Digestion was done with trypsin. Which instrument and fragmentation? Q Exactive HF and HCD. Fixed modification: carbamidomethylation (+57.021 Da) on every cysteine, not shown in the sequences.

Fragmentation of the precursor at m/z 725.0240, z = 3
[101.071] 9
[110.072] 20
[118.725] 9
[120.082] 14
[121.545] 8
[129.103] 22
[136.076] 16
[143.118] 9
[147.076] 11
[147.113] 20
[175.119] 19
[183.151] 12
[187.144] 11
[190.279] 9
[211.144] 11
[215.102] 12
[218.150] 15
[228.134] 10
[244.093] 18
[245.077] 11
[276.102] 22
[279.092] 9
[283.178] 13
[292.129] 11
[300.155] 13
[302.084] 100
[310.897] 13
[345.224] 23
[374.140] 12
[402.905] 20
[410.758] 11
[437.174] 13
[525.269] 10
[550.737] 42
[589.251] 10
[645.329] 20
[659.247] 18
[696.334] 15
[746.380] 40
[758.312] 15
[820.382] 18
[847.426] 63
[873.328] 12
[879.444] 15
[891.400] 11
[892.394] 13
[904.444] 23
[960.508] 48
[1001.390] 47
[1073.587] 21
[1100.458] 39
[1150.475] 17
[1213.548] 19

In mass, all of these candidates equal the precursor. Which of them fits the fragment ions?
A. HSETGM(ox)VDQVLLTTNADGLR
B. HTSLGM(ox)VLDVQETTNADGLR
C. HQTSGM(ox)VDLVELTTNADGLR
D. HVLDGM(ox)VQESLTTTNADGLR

Option: A; peptide: HSETGM(ox)VDQVLLTTNADGLR. Count the b and y ions that match: 15 for A, 5 for B, 7 for C and 5 for D.

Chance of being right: 99%
Labelled peaks:
101.071,imm Q
110.072,imm H
175.119,y_1
215.102,int VD
228.134,int QV
244.093,int DQ
345.224,y_3
437.174,b_8++
550.737,b_10++
645.329,y_6
659.247,b_6
746.380,y_7
758.312,b_7
847.426,y_8
873.328,b_8
960.508,y_9
1001.390,b_9
1073.587,y_10
1100.458,b_10
1213.548,b_11